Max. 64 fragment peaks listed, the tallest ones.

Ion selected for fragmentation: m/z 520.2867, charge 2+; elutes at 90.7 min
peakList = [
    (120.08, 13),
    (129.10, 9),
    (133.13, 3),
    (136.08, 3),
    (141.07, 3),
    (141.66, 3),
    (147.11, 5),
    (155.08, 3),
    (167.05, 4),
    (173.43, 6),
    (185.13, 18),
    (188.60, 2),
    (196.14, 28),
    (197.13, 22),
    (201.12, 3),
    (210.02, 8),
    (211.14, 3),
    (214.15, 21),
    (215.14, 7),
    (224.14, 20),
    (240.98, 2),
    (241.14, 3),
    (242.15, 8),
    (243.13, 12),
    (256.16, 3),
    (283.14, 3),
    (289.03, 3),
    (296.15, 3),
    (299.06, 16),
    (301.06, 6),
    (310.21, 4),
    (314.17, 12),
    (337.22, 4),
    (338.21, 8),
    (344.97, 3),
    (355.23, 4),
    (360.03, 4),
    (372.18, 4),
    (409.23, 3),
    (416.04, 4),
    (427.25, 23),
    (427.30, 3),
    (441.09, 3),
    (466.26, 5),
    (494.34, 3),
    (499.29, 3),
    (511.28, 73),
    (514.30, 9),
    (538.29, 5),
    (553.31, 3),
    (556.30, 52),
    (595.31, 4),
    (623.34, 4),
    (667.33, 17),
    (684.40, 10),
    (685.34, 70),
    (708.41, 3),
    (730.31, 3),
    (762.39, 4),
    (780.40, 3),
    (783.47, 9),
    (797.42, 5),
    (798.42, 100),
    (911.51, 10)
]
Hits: {"QLLEELER(+10)": 0.99}
Monoisotopic mass: 1038.5585 Da
Error: +0.3 ppm
Bond coverage: 7 of 7
Residues the ladder does not order: none
Explained peaks: {"185.13": "y1", "214.15": "a2", "215.14": "internal LE-CO", "224.14": "b2-H2O", "242.15": "b2", "243.13": "internal LE", "314.17": "y2", "337.22": "b3-H2O", "338.21": "b3-NH3", "355.23": "b3", "372.18": "internal LEE", "427.25": "y3", "466.26": "b4-H2O", "511.28": "precursor-H2O++", "538.29": "y4-H2O", "556.30": "y4", "595.31": "b5-H2O", "667.33": "y5-H2O", "685.34": "y5", "798.42": "y6", "911.51": "y7"}

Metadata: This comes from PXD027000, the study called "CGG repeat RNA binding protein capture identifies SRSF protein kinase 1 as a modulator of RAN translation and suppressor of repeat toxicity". The specimen is from Homo sapiens. Conditions of this sample: strain: HEK293T; material: cells; extract: FLAG pull-down of PP7-tagged RNA. Proteolysis was carried out with trypsin. These are HCD spectra acquired on Orbitrap Fusion.